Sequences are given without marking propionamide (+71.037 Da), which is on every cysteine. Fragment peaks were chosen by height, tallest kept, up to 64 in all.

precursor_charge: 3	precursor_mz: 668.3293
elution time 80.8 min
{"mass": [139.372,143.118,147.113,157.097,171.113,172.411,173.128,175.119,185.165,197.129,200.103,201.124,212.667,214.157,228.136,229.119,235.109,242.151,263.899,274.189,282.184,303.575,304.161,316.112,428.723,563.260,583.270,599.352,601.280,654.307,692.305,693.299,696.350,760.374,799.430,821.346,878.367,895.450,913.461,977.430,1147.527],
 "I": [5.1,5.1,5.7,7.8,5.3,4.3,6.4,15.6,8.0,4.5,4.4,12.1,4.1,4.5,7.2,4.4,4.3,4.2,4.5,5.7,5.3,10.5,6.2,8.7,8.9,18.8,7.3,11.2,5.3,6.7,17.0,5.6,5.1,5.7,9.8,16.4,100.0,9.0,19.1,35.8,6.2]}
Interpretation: LSVDEAVAAGLVGEEMQER (confident)
Modified residues: none
Calculated mass: 2001.9677 Da
Error: -0.8 ppm
Matched intensity: 71%
Bonds covered: 10 of 18
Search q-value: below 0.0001
Neutral mass: 2001.966 Da
Residues the ladder does not order: L1-S2, V3-A9, M16-Q17
Matched peaks:
- 175.12: y1 +R
- 304.16: y2 +E
- 563.26: y4 +MQ
- 692.31: y5 +E
- 821.35: y6 +E
- 878.37: y7 +G
- 977.43: y8 +V
- 1147.53: y10 +GL
- 201.12: b2 +LS
- 913.46: b10
- 601.28: y11-NH3(2+)
- 282.18: b3-H2O
- 696.35: b7-H2O
- 895.45: b10-H2O
- 173.13: a2
- 143.12: internal AV-CO
- 157.10: internal VG
- 171.11: internal AV
- 200.10: internal AAG
- 242.15: internal AVA
- 316.11: internal DEA

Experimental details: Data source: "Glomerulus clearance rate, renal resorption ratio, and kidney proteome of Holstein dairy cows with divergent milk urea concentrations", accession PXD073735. The sample comes from Bos taurus. Sample details: strain: German Holstein; material: kidney cortex and medulla; medium: total mixed ration, 15% crude protein. Digestion of the proteins employed trypsin. The spectra were recorded on Q Exactive HF.